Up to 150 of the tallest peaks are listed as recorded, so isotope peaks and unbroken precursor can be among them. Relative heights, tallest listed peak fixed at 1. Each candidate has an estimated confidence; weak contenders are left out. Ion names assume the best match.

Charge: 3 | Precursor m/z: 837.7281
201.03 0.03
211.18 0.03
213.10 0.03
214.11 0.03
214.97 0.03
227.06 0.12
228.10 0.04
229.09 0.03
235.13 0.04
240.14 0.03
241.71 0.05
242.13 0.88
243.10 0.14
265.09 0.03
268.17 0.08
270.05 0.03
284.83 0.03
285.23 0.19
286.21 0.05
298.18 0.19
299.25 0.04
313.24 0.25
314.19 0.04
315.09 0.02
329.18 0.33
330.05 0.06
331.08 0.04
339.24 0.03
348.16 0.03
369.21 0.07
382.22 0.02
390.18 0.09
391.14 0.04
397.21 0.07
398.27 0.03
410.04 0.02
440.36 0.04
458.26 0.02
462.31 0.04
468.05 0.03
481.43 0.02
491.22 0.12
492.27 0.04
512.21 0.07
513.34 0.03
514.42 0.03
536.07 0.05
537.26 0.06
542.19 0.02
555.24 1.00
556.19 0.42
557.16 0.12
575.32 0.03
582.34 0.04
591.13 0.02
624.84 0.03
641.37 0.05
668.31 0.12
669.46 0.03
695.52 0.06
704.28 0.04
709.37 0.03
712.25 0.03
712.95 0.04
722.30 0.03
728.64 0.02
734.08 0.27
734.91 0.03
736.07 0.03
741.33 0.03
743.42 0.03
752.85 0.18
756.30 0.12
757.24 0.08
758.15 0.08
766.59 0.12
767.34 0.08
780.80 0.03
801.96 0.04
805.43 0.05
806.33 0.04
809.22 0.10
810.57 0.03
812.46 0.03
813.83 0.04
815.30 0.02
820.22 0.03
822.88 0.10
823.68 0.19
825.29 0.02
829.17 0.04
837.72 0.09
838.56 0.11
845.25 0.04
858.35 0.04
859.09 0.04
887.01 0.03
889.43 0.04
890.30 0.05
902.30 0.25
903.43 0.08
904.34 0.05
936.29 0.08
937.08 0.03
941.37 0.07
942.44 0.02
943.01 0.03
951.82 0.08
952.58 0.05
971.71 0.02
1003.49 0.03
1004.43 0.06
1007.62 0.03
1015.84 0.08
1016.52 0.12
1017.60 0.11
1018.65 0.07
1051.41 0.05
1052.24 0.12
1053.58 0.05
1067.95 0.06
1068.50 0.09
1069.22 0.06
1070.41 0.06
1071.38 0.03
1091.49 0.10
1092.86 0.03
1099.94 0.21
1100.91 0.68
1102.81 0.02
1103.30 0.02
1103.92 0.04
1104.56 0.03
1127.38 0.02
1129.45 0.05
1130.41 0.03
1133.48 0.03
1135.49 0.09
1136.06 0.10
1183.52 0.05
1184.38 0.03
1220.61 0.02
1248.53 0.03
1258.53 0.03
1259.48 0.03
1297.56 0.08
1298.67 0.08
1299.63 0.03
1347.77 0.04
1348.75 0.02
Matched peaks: 242.13 (b3); 285.23 (a4); 313.24 (b4); 329.18 (y2); 458.26 (y3); 537.26 (y4-H2O); 555.24 (y4); 556.19 (y4 M+1); 668.31 (y5); 669.46 (y5 M+1); 709.37 (b8); 734.08 (y19+++); 902.30 (y7 or y15++); 951.82 (y16++); 1015.84 (y17++); 1016.52 (y8); 1068.50 (b11); 1099.94 (y19++); 1135.49 (y20++); 1258.53 (y10); 1259.48 (y10 M+1)
What it could be:
1. AGLAPAEVDEDGKEINPHIPEYM[+15.9949], 99%
PTMs: oxidation on M23
Formula: C109H167N27O39S
Monoisotopic mass: 2510.1635 Da
Precursor error: -0.4 ppm
Intensity explained: 39%
Cleavages seen: 12 of 22
Neutral mass: 2510.162 Da
Cleavage: one end was not made by the enzyme

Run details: The sample originates from Arabidopsis thaliana. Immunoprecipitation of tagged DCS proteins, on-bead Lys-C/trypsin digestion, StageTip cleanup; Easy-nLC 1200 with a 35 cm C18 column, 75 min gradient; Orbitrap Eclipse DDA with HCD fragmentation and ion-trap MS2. Conditions of this sample: genotype: DCS5 overexpression (YFP tag); treatment: immunoprecipitation bait DCS5 (YFP tag). Digestion: trypsin. Dissociation method: HCD. Expect fragment mass errors of up to 0.5 m/z.